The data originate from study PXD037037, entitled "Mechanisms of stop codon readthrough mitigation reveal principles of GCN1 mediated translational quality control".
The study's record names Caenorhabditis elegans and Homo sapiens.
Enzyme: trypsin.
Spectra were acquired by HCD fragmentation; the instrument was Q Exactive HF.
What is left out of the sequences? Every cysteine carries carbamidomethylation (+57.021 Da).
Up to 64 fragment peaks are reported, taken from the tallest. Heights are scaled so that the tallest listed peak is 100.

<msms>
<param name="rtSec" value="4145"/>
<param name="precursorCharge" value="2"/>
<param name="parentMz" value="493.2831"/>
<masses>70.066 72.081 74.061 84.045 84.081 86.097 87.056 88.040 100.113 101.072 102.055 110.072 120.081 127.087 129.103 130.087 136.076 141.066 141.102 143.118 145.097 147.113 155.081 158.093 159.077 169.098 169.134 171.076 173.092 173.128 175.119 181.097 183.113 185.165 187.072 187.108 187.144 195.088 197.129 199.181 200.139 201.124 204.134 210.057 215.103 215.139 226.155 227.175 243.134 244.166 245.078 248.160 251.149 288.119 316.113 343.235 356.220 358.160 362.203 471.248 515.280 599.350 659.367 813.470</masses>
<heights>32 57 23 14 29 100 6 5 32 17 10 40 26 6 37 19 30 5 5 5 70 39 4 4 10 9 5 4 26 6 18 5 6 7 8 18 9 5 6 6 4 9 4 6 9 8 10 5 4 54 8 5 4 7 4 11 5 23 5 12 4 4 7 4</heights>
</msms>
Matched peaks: y1 147.113; y2 244.166; y3 343.235; y7 813.470; b2 173.092; b3 288.119; y1-H2O 129.103; y1-NH3 130.087; y2-H2O 226.155; b2-H2O 155.081; a1 74.061; a2 145.097; int(AD-CO) 159.077; int(VP-CO) 169.134; int(AD) 187.072; int(VP) 197.129; int(II-CO) 199.181; int(EI-CO) 215.139; int(II) 227.175; int(EI) 243.134; int(DE) 245.078; int(ADE) 316.113; int(EII) 356.220; int(DEI) 358.160; int(DEII) 471.248; imm. P 70.066; imm. V 72.081; imm. E-H2O 84.045; imm. K-NH3 84.081; imm. L/I 86.097; imm. D 88.040; imm. E 102.055
First choice: TADEIIVPK
How sure: very strong
Modifications: none
Formula: C44H76N10O15
Calculated monoisotopic mass: 984.5492 Da
Mass error: +2.5 ppm
Explained intensity: 67%
Bonds covered: 5 of 8
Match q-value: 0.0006
Organism: Caenorhabditis elegans
Neutral mass: 984.552 Da